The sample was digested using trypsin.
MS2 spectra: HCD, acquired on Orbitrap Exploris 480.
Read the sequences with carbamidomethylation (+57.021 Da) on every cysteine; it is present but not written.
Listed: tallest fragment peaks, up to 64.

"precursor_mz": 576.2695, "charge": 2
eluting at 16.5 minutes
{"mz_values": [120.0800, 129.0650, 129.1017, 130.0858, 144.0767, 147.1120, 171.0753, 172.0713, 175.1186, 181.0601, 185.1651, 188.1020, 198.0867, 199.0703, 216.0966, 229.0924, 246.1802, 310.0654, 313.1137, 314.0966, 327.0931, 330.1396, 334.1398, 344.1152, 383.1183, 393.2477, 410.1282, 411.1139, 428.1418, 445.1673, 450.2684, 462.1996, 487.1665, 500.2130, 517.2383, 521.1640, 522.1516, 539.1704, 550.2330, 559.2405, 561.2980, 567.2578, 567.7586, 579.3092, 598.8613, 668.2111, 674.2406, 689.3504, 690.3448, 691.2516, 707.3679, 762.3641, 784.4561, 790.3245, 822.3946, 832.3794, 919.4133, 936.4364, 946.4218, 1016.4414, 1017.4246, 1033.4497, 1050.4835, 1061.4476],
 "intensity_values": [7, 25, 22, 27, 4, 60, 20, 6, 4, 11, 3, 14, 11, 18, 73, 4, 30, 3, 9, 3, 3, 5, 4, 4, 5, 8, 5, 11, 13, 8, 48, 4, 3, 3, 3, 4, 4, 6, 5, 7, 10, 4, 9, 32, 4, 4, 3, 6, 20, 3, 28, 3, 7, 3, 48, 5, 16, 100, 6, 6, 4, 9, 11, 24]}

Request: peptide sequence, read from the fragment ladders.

The precursor, m/z 576.2695 with charge state 2+, has neutral mass 1150.524 Da.

We read the y series from the C-terminus, starting from water plus a proton (19.018):
y1 147.1120: +128.0942 = K
y2 246.1802: +99.0682 = V
y3 393.2477: +147.0675 = F
y4 450.2684: +57.0207 = G
y5 579.3092: +129.0408 = E
y6 707.3679: +128.0587 = Q
y7 822.3946: +115.0267 = D
y8 936.4364: +114.0418 = N
y9 1050.4835: +114.0471 = N
Last y ion to MH+: 101.05 = T

b ladder from the N-terminus, baseline proton = 1.007:
b2 216.0966: +215.0893 = a mass that would fit N + T, or Q + S
b3 330.1396: +114.0430 = N
b4 445.1673: +115.0277 = D

The peptide in the match is TNNDQEGFVK, at 1150.525 Da by calculation.

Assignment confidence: 99%
Identified fragments: 120.0800: imm(F); 129.1017: y1-H2O; 130.0858: y1-NH3; 147.1120: y1; 188.1020: a2; 198.0867: b2-H2O; 199.0703: b2-NH3; 216.0966: b2; 229.0924: NN internal; 246.1802: y2; 313.1137: b3-NH3; 330.1396: b3; 334.1398: EGF internal; 344.1152: NND internal; 393.2477: y3; 428.1418: b4-NH3; 445.1673: b4; 450.2684: y4; 462.1996: QEGF internal; 561.2980: y5-H2O; 567.2578: precursor-H2O^2+; 567.7586: precursor-NH3^2+; 579.3092: y5; 690.3448: y6-NH3; 707.3679: y6; 822.3946: y7; 919.4133: y8-NH3; 936.4364: y8; 1033.4497: y9-NH3; 1050.4835: y9